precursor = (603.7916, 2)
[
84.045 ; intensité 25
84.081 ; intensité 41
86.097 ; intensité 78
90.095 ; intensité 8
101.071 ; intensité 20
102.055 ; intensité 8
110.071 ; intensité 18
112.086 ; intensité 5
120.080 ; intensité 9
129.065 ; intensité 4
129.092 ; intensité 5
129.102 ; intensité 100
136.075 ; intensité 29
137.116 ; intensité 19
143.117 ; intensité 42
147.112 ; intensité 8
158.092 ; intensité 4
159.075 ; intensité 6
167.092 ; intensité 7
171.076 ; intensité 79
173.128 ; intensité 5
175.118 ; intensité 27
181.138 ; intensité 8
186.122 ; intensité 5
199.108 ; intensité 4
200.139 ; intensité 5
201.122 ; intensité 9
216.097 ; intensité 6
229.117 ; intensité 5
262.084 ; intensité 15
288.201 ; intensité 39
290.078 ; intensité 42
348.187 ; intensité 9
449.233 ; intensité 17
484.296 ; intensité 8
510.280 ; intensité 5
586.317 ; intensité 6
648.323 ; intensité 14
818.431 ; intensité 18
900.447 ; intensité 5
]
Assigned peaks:
| m/z | ion |
|---|---|
| 129.102 | y1-H2O |
| 86.097 | imm. L/I |
| 290.078 | b2 |
| 84.081 | imm. K-NH3 |
| 84.045 | imm. Q-NH3 |
| 101.071 | imm. Q |
| 818.431 | y9 |
| 449.233 | y5 |
| 262.084 | a2 |
| 648.323 | y7 |
| 348.187 | y4 |
| 147.112 | y1 |
| 186.122 | y2-H2O |
Peptide matches:
  [Carbamyl]-DMVGIAQTGSGK: 99%
Modifications: carbamylation on the N-terminus | Chemical formula: C48H83N15O19S | Calculated mass: 1205.5710 Da | Share of listed intensity explained: 51% | Species: Homo sapiens | Order not shown by the fragments: D1-M2, G4-I5, A6-Q7, G9-G11

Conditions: The sample was taken from Homo sapiens. Sample details: strain: HEK293; material: NOX4 co-immunoprecipitate from cell lysate; treatment: bait: anti-NOX4 antibody; mixed: NOX4 overexpressing versus control HEK293 cells; fraction: gel slice 06. Proteolytic enzyme: trypsin. The technique used to fragment the peptides was HCD.